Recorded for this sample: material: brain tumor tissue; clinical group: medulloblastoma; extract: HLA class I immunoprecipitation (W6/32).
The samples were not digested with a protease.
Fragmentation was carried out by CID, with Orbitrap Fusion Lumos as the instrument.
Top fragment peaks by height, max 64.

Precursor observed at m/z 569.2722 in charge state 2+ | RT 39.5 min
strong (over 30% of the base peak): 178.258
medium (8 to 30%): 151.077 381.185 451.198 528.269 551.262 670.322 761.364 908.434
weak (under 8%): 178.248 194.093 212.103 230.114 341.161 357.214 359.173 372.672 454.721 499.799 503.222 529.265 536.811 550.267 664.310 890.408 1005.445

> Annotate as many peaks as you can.
y3 = 451.198, y4 = 550.267, y5 = 664.310, y6 = 761.364, y6^2 = 381.185, y7 = 908.434, y7^2 = 454.721, b2 = 230.114, y6-17^2 = 372.672, b2-18 = 212.103, b3-18 = 359.173, b6-17 = 670.322

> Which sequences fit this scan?
QTFPNVREM(+15.99)
Reliability: 99%

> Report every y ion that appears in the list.
y3, y4, y5, y6 and y7.

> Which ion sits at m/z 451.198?
The peak at m/z 451.198 is assigned to y3, which represents the last 3 residues (REM), charge 1+.